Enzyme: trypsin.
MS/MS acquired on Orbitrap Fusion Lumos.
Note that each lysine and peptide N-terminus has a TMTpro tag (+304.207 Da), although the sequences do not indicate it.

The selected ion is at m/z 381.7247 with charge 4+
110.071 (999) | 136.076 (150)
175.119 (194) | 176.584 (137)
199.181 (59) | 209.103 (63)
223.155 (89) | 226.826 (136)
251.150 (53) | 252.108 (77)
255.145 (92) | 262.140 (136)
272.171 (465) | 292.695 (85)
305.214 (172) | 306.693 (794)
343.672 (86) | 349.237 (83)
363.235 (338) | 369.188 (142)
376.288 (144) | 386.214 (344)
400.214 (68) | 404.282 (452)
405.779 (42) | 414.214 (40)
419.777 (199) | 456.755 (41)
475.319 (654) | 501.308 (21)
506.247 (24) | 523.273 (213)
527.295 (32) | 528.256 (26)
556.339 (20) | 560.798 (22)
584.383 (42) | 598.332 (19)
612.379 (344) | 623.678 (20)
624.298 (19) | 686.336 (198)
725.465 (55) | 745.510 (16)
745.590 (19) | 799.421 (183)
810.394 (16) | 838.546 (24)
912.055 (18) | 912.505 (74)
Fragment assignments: {"immonium H": 110.071, "immonium Y": 136.076, "y1": 175.119, "internal AH": 209.103, "internal HI-CO": 223.155, "internal HI": 251.150, "internal HN": 252.108, "y2-NH3": 255.145, "y4²⁺": 262.140, "y2": 272.171, "cleaved tag": 305.214, "b3²⁺": 306.693, "y5²⁺": 343.672, "b4²⁺": 363.235, "y3-NH3": 369.188, "a1": 376.288, "y3": 386.214, "y6²⁺": 400.214, "b1": 404.282, "internal LYH": 414.214, "b5²⁺": 419.777, "y7²⁺": 456.755, "b2": 475.319, "b6²⁺": 501.308, "y4-NH3": 506.247, "y4": 523.273, "internal HILY": 527.295, "internal LYHN": 528.256, "y9²⁺": 560.798, "a3": 584.383, "b3": 612.379, "y5": 686.336, "b4": 725.465, "y6": 799.421, "b5": 838.546, "y7": 912.505}
Possible identities: {"VAHILYHNPR": 0.99}
Calculated monoisotopic mass: 1522.8693 Da | Precursor mass error: +0.2 ppm | Matched intensity: 91% | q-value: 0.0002